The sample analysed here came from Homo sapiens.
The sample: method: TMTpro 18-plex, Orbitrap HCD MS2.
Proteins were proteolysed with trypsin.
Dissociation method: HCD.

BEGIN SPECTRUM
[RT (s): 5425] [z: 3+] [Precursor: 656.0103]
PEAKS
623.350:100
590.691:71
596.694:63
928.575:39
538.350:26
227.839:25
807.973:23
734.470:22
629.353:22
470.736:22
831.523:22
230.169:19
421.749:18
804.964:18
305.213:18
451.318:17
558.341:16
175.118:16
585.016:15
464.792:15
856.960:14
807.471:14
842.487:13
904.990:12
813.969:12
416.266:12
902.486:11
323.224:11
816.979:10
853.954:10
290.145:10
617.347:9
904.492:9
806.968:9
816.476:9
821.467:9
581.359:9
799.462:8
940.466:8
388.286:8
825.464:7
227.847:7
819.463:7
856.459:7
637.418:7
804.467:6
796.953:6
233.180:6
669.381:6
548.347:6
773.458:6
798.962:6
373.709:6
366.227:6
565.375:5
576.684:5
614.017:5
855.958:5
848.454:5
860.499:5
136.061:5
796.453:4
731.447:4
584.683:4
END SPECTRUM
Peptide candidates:
#1 [TMTpro]-SRS[Phospho]RS[Phospho]PPPVSK[TMTpro]	likely
#2 [TMTpro]-S[Phospho]RSRS[Phospho]PPPVSK[TMTpro]	unlikely
These differ only in where the modification sits.
Species: Homo sapiens
Neutral mass: 1965.009 Da
Interpreted peaks, taking the likeliest candidate: y1 451.318 | y2 538.350 | y3 637.418 | y4 734.470 | y5 831.523 | y5(2+) 416.266 | y6 928.575 | y6(2+) 464.792 | b2 548.347 | b5-H3PO4 940.466 | b5-H3PO4(2+) 470.736 | precursor-H3PO4(3+) 623.350 | tag ion 305.213